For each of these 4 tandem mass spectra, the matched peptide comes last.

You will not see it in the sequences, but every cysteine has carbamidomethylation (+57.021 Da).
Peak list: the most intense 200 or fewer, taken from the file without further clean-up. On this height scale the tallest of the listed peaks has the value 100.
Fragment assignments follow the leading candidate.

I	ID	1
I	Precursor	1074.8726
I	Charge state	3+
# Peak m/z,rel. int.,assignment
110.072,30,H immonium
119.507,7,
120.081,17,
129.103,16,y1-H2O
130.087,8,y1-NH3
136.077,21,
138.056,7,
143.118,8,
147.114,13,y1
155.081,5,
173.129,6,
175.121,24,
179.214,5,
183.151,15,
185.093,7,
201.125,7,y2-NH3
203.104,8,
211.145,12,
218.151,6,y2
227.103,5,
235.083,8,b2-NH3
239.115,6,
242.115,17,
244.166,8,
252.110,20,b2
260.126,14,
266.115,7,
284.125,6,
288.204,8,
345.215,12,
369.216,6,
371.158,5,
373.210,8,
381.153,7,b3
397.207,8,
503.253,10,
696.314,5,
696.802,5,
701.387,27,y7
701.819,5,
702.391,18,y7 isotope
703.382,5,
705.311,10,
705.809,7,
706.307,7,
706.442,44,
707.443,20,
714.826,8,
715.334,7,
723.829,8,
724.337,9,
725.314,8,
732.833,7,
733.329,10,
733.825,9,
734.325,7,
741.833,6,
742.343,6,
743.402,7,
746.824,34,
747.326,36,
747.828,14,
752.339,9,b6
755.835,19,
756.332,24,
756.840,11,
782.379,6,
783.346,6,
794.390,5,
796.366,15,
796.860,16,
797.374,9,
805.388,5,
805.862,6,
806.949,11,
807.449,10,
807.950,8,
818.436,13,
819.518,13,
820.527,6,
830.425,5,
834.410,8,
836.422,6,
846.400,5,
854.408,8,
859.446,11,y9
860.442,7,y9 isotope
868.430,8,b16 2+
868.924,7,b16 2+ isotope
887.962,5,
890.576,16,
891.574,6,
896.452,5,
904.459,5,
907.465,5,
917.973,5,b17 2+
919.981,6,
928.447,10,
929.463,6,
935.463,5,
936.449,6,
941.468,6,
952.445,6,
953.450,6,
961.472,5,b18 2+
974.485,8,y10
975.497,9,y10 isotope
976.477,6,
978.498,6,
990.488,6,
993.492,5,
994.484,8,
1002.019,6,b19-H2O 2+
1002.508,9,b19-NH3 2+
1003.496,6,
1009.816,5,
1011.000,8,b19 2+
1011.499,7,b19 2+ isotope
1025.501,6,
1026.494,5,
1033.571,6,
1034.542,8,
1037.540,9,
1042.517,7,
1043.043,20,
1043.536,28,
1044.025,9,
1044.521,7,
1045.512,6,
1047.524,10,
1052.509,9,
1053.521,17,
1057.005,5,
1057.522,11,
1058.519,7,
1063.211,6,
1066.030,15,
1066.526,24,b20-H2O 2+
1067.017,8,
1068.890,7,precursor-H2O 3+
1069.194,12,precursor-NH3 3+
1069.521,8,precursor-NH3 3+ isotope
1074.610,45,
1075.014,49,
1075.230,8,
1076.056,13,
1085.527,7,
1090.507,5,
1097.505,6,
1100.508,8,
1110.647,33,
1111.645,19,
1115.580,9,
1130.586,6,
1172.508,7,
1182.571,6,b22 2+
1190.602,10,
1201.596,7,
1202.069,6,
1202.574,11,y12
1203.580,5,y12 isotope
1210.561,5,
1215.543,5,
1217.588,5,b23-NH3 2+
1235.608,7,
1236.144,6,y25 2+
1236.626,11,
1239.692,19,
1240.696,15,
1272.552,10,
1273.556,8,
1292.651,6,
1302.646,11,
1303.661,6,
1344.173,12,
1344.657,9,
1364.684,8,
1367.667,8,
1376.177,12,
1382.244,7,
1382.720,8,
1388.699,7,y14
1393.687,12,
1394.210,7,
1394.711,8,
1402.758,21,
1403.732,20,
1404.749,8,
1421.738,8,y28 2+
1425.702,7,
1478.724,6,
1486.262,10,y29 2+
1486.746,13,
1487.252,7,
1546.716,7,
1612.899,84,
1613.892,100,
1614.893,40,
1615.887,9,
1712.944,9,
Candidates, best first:
- NHEEEISTLRGQVGGQVSVEVDSAPGTDLAK, very likely, 90%
Modifications: none
Mass error: +4.9 ppm
Intensity explained: 17%
Cleavages seen: 12 of 30
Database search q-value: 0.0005
Protein: Keratin, type I cytoskeletal 19 (KRT19, P08727)
Observed mass: 3221.596 Da
Order not fixed by the main ion series: N1-H2, E4-I6, S7-Q16, E20-V21, S23-A24, P25-L29

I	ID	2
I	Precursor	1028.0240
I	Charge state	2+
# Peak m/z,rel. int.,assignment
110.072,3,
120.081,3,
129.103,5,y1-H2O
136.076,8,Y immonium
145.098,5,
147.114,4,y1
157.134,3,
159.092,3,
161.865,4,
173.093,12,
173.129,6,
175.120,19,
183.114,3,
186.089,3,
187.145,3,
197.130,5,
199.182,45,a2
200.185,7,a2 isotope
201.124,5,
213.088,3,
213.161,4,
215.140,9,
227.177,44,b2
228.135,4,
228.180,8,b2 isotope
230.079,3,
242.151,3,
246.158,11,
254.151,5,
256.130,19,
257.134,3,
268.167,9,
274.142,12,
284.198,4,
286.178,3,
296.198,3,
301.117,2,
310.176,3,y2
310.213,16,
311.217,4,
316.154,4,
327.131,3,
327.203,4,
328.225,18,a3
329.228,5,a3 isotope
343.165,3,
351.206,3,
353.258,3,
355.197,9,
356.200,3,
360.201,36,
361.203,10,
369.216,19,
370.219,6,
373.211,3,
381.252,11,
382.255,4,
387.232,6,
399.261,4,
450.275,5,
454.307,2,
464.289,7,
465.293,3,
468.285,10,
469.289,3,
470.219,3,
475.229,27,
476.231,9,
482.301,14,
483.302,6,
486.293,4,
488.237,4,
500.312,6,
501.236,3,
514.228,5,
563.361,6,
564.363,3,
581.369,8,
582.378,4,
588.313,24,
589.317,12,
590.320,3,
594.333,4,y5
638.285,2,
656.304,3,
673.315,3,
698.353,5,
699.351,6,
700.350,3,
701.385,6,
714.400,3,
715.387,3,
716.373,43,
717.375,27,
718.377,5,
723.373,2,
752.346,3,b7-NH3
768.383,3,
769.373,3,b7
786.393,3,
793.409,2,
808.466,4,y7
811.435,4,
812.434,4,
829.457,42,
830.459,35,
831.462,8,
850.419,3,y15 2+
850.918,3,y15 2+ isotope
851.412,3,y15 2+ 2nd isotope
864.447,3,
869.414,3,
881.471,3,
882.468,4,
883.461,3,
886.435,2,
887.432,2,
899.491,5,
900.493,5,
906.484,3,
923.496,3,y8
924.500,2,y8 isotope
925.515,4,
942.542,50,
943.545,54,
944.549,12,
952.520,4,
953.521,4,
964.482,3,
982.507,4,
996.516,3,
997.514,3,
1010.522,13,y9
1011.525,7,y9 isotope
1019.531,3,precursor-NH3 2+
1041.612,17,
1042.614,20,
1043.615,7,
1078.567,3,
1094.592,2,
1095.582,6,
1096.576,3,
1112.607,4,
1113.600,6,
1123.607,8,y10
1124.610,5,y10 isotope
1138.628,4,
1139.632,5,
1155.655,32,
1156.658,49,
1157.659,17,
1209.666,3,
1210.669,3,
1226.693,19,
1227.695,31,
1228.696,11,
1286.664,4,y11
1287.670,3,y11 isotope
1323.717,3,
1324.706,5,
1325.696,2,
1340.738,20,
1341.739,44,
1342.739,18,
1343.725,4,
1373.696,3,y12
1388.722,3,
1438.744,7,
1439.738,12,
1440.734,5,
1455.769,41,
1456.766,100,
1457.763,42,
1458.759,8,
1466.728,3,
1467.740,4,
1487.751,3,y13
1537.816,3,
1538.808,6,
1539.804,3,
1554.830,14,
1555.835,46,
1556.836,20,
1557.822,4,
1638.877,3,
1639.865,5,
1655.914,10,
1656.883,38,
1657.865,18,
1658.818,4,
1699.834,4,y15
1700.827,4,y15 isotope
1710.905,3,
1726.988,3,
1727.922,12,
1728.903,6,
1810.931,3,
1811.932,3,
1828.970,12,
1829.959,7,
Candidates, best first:
- IIEPDNSYISDTLGQVYK, very likely, 90%
Modifications: none
Mass error: +6.2 ppm
Intensity explained: 12%
Cleavages seen: 12 of 17
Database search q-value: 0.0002
Protein: Sterile alpha motif domain-containing protein 9 (SAMD9, Q5K651)
Observed mass: 2054.033 Da
Order not fixed by the main ion series: P4-D5, T12-L13, G14-V16

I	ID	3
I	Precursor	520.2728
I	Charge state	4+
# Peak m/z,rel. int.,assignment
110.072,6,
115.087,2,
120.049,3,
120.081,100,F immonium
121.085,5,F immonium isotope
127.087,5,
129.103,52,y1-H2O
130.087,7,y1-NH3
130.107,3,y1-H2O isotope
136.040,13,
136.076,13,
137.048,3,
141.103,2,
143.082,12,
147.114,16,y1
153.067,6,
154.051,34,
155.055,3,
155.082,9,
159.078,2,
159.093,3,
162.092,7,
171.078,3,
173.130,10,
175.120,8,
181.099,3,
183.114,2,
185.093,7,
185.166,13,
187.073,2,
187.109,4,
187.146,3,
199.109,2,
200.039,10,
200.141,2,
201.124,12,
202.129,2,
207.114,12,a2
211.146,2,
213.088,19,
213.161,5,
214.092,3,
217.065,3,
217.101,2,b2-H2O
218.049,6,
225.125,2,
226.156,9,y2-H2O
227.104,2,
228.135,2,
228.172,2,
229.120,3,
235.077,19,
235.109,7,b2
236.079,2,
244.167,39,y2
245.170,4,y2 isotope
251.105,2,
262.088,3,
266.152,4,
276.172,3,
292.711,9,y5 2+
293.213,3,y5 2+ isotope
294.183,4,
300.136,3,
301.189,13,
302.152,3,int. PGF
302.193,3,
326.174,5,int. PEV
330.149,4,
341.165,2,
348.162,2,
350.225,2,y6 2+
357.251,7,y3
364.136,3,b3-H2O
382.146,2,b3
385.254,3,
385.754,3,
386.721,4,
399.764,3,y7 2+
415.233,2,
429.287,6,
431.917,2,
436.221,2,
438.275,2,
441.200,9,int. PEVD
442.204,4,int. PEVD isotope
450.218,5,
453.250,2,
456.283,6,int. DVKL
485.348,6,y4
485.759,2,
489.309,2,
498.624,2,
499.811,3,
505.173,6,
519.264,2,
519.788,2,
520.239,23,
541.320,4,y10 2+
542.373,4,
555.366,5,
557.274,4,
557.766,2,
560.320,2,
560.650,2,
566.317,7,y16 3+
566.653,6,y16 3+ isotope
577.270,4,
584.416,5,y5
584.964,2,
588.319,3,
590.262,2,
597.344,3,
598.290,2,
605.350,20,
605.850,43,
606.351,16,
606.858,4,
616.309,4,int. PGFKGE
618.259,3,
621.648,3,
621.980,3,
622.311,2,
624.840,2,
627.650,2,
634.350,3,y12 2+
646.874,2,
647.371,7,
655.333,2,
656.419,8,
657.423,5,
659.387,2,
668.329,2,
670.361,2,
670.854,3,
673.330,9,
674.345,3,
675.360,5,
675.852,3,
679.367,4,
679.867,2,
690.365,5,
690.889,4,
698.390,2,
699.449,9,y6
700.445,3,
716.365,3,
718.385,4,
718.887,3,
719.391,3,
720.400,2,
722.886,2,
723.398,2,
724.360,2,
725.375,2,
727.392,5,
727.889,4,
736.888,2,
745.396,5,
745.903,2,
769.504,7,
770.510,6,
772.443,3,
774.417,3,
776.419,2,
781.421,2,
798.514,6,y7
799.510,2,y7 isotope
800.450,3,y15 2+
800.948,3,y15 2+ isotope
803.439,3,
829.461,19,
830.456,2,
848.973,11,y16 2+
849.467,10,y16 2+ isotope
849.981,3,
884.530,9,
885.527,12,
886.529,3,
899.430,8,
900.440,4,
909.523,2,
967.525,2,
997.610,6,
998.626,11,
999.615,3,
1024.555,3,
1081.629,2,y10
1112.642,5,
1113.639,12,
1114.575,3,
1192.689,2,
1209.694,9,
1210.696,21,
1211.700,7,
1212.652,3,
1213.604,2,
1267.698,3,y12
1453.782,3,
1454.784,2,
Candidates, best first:
- FSM[Oxidation]PGFKGEGPEVDVKLPK, near certain, 99%
Modifications: oxidation on M3
Mass error: +3.2 ppm
Intensity explained: 33%
Cleavages seen: 12 of 18
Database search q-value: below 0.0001
Protein: Neuroblast differentiation-associated protein AHNAK (AHNAK, Q09666)
Observed mass: 2077.062 Da
Order not fixed by the main ion series: F1-S2, G5-K7, G8-E9, G10-E12

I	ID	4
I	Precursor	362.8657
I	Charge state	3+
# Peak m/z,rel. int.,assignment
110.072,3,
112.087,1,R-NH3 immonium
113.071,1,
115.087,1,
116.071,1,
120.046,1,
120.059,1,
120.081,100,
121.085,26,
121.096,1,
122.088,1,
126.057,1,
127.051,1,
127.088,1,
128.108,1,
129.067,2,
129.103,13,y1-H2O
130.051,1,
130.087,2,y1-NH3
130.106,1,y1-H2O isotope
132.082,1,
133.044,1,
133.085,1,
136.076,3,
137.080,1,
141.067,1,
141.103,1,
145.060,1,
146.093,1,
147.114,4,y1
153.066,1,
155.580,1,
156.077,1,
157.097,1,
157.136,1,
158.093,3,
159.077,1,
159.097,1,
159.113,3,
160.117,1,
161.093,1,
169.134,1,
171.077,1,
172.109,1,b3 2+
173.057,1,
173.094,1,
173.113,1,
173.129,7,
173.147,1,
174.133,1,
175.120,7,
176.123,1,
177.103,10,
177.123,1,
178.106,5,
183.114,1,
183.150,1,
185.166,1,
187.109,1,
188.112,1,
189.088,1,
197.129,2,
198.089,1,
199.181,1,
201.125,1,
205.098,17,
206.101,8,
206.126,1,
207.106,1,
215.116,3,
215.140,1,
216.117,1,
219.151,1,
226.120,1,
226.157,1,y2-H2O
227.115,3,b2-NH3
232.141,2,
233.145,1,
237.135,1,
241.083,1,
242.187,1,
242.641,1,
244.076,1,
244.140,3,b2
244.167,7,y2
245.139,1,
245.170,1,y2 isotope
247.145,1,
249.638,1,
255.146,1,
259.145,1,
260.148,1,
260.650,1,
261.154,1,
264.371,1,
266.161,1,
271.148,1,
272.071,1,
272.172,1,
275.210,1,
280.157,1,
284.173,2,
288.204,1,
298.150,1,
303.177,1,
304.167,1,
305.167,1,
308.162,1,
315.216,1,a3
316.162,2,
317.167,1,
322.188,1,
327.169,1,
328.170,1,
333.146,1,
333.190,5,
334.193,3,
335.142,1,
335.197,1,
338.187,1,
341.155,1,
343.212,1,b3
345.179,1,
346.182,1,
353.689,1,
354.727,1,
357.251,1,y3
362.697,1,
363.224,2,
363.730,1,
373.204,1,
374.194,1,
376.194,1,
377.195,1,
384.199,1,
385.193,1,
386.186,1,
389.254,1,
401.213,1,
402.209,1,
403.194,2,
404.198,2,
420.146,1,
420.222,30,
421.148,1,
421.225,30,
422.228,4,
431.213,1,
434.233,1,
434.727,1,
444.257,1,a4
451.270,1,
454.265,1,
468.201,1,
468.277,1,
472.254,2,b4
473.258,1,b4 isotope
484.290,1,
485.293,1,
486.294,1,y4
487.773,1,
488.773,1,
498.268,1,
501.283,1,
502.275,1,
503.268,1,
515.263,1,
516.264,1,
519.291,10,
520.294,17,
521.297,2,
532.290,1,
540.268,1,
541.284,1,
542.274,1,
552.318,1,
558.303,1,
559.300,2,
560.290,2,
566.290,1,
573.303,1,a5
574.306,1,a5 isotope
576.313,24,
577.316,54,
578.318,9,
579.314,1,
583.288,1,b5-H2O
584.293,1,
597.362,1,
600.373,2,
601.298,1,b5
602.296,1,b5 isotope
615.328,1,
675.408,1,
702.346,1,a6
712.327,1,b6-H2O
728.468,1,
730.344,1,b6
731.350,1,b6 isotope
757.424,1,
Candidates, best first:
- SRVEEELPK, very likely, 90%
Modifications: none
Mass error: +3.3 ppm
Intensity explained: 9%
Cleavages seen: 7 of 8
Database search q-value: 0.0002
Protein: Isoform 3 of Dystonin (DST, Q03001-3)
Observed mass: 1085.575 Da
Order not fixed by the main ion series: S1-R2

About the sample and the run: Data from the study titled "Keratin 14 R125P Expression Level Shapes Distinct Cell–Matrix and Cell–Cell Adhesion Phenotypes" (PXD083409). The sample was prepared from Homo sapiens. Cells grown 72 h, crosslinked with DTBP, lysed in RIPA, cell bodies washed off, adhesion complexes scraped, acetone-precipitated, in-gel trypsin digested; nanoLC-MS/MS (UltiMate 3000, Q Exactive HF, 60 min gradient), Mascot/Scaffold spectral counting. Experimental condition: material: integrin adhesion complexes from keratinocytes; time: 72 h culture; extract: DTBP-crosslinked integrin adhesion complex isolation, in-gel trypsin digestion. Protease: trypsin. The instrument used was Q Exactive HF.